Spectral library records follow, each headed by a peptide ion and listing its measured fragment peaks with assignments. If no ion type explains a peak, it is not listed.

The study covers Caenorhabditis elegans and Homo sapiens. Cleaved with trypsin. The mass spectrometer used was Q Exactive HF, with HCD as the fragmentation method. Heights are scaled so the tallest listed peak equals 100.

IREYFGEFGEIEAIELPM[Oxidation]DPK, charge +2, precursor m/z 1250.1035
226.1541	16	y_2-H2O
227.1372	1	y_2-NH3
243.1331	2	int(EI)
244.1649	100	y_2
245.0968	2	int(PM[Oxidation])
253.1659	2	b_2-NH3
270.1926	2	b_2
314.1692	1	int(IEA)
359.1920	4	y_3
360.1216	19	int(PM[Oxidation]D)
473.2075	4	int(LPM[Oxidation]D)
506.2277	2	y_4
539.2811	21	y_5-CH4SO
585.2700	2	y_5-H2O
603.2787	27	y_5
652.3649	5	y_6-CH4SO
709.3672	2	b_5
716.3612	7	y_6
735.8479	2	b_12++
771.3603	3	b_13++
781.4058	2	y_7-CH4SO
845.4072	3	y_7
892.4371	1	b_15++
895.4321	5	b_7
1042.4957	2	b_8
1218.1099	15	parent-CH4SO++
1228.5524	6	b_10
1341.6472	2	b_11
1342.6410	2	b_11 iso1
1470.6879	6	b_12
1513.7256	1	a_13
1541.7216	5	b_13
1626.8094	4	a_14
1654.8104	6	b_14
1783.8500	20	b_15
1868.9397	7	a_16
1896.9386	20	b_16
2192.0579	26	b_19-CH4SO
2256.0554	13	b_19
Est. probability: 0.99

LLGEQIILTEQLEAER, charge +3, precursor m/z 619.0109
143.1175	12	int(LG-CO)
171.1117	17	int(LG)
175.1186	80	y_1
197.1280	22	int(LT-H2O)
199.1803	100	a_2
201.0855	19	int(EA)
203.1022	17	int(TE-CO)
214.1549	20	int(QI-CO)
215.1386	28	int(LT)
227.1756	37	b_2
231.0975	26	int(TE)
240.0972	15	int(EQ-H2O)
242.1479	18	int(QI)
243.1330	29	int(LE)
258.1066	19	int(EQ)
315.1290	46	int(GEQ)
375.1958	56	y_3
428.2120	28	int(LGEQ)
504.2427	73	y_4
541.2963	46	b_5
617.3243	83	y_5
654.3863	61	b_6
728.3566	27	y_6-NH3
745.3803	51	y_6
874.4271	40	y_7
975.4669	35	y_8
1088.5576	39	y_9
Est. probability: 0.99

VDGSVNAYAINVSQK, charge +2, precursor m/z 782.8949
129.1021	100	y_1-H2O
130.0866	39	y_1-NH3
136.0756	73	Y immonium
147.1132	89	y_1
187.1075	25	a_2
215.1034	56	b_2
272.1263	25	b_3
341.1445	91	b_4-H2O
359.1576	41	b_4
362.2035	66	y_3
461.2706	25	y_4
575.3124	74	y_5
688.3936	30	y_6
759.4376	86	y_7
922.4966	68	y_8
993.5424	44	y_9
1107.5790	72	y_10
Est. probability: 0.90

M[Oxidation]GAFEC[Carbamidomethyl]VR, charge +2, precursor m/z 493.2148
72.0807	49	V immonium
84.0444	46	E-H2O immonium
102.0547	16	E immonium
120.0806	100	F immonium
133.0429	33	C(cam) immonium
141.0655	27	b_2-CH4SO
158.0930	12	y_1-NH3
175.1188	92	y_1
177.0678	11	a_2
205.0632	28	b_2
212.1026	86	b_3-CH4SO
276.1018	11	b_3
434.2176	15	y_3
545.2498	9	y_4-H2O
563.2593	15	y_4
710.3266	30	y_5
Est. probability: 0.99